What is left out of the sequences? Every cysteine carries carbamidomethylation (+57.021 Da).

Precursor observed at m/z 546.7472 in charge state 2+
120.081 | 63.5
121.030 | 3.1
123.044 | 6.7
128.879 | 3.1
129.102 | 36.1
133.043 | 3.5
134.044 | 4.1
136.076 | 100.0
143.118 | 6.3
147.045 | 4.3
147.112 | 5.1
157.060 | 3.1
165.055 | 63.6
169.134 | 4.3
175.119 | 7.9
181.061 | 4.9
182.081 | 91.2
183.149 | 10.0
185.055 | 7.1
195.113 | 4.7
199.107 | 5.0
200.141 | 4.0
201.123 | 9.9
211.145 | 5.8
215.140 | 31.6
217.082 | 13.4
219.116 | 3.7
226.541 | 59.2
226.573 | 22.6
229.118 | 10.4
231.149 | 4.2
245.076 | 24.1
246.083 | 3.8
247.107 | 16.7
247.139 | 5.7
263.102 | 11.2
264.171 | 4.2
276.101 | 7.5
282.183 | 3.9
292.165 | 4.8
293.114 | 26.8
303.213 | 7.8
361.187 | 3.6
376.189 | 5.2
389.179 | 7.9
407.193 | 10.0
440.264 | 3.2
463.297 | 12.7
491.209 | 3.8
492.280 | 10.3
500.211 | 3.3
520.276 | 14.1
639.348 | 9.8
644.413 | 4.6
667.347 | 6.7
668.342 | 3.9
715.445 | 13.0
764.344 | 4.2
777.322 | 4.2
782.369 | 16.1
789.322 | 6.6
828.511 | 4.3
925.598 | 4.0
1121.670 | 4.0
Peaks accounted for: y1+ +Y (182.081), b2+ +KY (292.165), b3+ +D (407.193), b4+ +L (520.276), b5+ +F (667.347), b6+ +D (782.369), y2-H2O+ (293.114), b3-H2O+ (389.179), a2+ (264.171), a4+ (492.280), a5+ (639.348), int DLF (376.189), imm F (120.081), imm Y (136.076)
Suggested sequence: KYDLFDEY
Confidence: confident, 99%
Modifications: none | Chemical formula: C52H69N9O17 | Monoisotopic mass: 1091.4811 Da | Cleavages seen: 6 of 7 | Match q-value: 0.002 | Organism: Fervidobacterium changbaicum | Termini: one end was not made by the enzyme | Residues whose order the peaks leave open: K1-Y2

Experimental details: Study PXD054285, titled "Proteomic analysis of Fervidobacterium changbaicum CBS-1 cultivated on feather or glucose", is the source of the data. The biological source of the sample is Fervidobacterium changbaicum. Sample conditions: strain: CBS-1; genome: CP026721. Protease for the digest: trypsin. Run on Orbitrap Exploris 480.